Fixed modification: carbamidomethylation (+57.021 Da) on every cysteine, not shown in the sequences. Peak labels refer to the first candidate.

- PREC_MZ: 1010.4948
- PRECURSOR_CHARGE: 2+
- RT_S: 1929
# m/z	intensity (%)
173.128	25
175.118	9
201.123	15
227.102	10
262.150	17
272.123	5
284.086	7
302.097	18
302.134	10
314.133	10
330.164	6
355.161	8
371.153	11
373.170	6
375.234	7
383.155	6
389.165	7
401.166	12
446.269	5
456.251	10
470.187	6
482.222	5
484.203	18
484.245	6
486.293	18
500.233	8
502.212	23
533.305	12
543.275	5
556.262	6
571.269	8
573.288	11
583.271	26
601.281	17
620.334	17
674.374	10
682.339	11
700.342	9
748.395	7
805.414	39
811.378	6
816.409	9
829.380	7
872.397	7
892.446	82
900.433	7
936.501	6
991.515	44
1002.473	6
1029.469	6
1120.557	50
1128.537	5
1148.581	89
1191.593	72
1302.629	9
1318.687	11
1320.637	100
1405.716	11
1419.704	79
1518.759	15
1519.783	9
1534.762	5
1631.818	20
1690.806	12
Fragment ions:
b3	302.13
b4-H2O	371.15
b4	389.17
y4	486.29
y6	674.37
y15^2	816.41
b9	872.40
y8	936.50
y10	1148.58
y12	1318.69
y13	1405.72
y14	1534.76
y15	1631.82
Possible identities:
1. SDVSPESGIPDYVTSPEIK - confident, 99%
Calculated mass: 2018.9684 Da; Intensity explained: 19%; Bond coverage: 9 of 18; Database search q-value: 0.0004; Observed mass: 2018.975 Da

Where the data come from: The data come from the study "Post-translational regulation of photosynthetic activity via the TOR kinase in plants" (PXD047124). The origin of the sample is Nicotiana benthamiana. The sample: material: leaf; treatment: biotin labelling; extract: streptavidin enrichment of biotinylated proteins. The proteins had been digested by trypsin. The mass spectrometer used was Q Exactive, with HCD as the fragmentation method.